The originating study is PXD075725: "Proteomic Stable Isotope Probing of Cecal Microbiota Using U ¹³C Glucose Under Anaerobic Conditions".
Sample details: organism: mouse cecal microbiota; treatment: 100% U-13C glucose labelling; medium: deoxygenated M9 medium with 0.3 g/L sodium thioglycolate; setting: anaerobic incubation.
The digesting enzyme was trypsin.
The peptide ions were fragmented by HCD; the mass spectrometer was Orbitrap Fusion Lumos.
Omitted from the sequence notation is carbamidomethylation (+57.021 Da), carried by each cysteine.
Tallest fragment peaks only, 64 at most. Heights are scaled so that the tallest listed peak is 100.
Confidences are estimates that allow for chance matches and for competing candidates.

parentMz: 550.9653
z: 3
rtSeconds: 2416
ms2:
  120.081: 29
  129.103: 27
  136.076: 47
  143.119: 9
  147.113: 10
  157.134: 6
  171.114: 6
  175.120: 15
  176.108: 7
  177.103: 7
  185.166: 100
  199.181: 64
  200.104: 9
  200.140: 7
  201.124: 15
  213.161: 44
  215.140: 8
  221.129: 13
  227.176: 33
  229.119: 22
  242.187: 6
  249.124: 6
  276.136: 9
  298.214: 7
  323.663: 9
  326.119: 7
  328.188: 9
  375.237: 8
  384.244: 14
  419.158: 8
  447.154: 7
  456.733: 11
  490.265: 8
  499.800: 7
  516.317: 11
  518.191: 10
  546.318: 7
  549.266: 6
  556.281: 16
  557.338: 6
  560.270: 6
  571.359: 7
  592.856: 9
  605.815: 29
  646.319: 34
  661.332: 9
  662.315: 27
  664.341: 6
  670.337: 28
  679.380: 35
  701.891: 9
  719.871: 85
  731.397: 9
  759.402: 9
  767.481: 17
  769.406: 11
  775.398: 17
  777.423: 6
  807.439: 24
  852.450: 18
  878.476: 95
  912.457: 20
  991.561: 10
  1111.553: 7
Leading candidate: LVVEVAQHLGDDTVR, 99%
PTMs: none
Error: +0.2 ppm
Matched intensity: 38%
Bond coverage: 11 of 14
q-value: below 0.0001
Order taken from the database: A6-Q7, G10-D11, T13-V14
Identified fragments:
m/z 175.120: y1
m/z 185.166: a2
m/z 213.161: b2
m/z 328.188: int VVE
m/z 375.237: y3
m/z 456.733: y8^2+
m/z 490.265: y4
m/z 556.281: y10^2+
m/z 605.815: y11^2+
m/z 661.332: y12-H2O^2+
m/z 662.315: y6
m/z 670.337: y12^2+
m/z 719.871: y13^2+
m/z 769.406: y14^2+
m/z 775.398: y7
m/z 912.457: y8
m/z 1111.553: y10